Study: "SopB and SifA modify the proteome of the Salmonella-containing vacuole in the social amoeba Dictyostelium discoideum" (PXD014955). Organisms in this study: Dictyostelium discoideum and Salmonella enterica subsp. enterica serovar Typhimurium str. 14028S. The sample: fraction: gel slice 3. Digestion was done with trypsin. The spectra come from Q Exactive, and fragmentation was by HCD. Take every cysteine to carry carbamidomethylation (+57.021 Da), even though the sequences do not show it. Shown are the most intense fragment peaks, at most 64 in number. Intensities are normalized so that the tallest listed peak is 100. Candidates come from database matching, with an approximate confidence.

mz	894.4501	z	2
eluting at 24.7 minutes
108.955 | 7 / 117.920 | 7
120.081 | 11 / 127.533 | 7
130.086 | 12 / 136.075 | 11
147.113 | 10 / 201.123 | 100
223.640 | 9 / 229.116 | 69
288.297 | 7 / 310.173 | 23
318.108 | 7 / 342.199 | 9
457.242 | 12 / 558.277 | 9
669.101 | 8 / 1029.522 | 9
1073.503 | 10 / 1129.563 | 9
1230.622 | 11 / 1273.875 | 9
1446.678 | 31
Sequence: DIIDTTTSLEELFYK
Chance of being right: 99%
Formula: C81H126N16O29; Intensity explained: 80%; Bonds covered: 7 of 14; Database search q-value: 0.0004; Taxon: Dictyostelium discoideum; Neutral mass: 1786.886 Da; Order not fixed by the main ion series: D1-I2, D4-T5, T7-L12
Peak labels:
147.113	y1 +K
310.173	y2 +Y
457.242	y3 +F
1129.563	y9
1230.622	y10 +T
1446.678	y12 +DT
229.116	b2 +DI
342.199	b3 +I
558.277	b5 +DT
130.086	y1-NH3
201.123	a2
120.081	F immonium
136.075	Y immonium